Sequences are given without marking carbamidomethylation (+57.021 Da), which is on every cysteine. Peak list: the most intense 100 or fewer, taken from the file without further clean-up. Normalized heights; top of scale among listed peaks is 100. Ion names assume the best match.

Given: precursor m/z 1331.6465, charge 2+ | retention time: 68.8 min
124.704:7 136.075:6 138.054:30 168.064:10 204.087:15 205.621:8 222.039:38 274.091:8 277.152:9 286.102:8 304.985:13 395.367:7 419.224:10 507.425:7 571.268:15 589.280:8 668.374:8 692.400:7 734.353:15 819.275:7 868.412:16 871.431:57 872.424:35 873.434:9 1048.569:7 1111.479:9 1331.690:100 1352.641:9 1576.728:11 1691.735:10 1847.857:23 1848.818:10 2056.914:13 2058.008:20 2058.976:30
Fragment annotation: 419.224 y4; 868.412 y9; 1352.641 y13; 1576.728 y15; 1691.735 y16; 1847.857 y18; 589.280 b6; 571.268 b6-H2O
Plausible peptides:
- TSESLALIGVDHSLQQDGSSAFGSQK: probable
PTMs: none
Calculated mass: 2661.2882 Da
Error: -3.7 ppm
Intensity explained: 17%
Bonds covered: 7 of 25
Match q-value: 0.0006

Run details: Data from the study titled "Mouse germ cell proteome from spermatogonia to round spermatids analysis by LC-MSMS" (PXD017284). The sample comes from Mus musculus. Experimental condition: material: male germ cells; fraction: fraction 2. The digest was prepared with trypsin. Instrument: Q Exactive HF; fragmentation: HCD.